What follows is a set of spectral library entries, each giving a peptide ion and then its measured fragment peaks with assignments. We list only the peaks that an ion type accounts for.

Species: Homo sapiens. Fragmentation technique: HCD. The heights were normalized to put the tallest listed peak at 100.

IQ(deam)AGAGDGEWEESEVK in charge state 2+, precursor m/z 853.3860
MZ=102.055|INT=30 [imm E] MZ=130.087|INT=9 [y1-NH3] MZ=147.113|INT=18 [y1]
MZ=215.139|INT=59 [a2] MZ=243.134|INT=100 [b2] MZ=314.171|INT=34 [b3]
MZ=329.144|INT=13 [int Q(deam)AGA] MZ=462.259|INT=11 [y4] MZ=591.298|INT=16 [y5]
MZ=720.336|INT=17 [y6] MZ=723.306|INT=11 [y14-H2O++] MZ=732.309|INT=18 [y14++]
MZ=906.413|INT=14 [y7] MZ=986.437|INT=10 [b10] MZ=1092.476|INT=19 [y9]
MZ=1207.493|INT=39 [y10] MZ=1264.536|INT=74 [y11] MZ=1392.572|INT=49 [y13]
MZ=1463.604|INT=44 [y14]
Estimated confidence: 99%

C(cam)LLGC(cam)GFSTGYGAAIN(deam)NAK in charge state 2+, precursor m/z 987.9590
MZ=120.081|INT=19 [imm F] MZ=129.102|INT=30 [y1-H2O] MZ=133.044|INT=23 [a1]
MZ=136.076|INT=21 [imm Y] MZ=147.113|INT=17 [y1] MZ=218.150|INT=8 [y2]
MZ=246.127|INT=100 [a2] MZ=274.122|INT=70 [b2] MZ=331.144|INT=6 [int LGC(cam)]
MZ=332.195|INT=6 [y3] MZ=387.208|INT=38 [b3] MZ=444.227|INT=7 [b4]
MZ=447.223|INT=32 [y4] MZ=560.301|INT=14 [y5] MZ=631.337|INT=22 [y6]
MZ=759.397|INT=31 [y8] MZ=922.453|INT=7 [y9] MZ=979.473|INT=30 [y10]
MZ=1080.530|INT=17 [y11] MZ=1167.552|INT=28 [y12] MZ=1371.644|INT=25 [y14]
MZ=1531.689|INT=5 [y15] MZ=1588.717|INT=20 [y16] MZ=1701.767|INT=6 [y17]
Estimated confidence: 90%
Alternative assignments: C(cam)LLGC(cam)GFSTGYGAAINN(deam)AK [10%]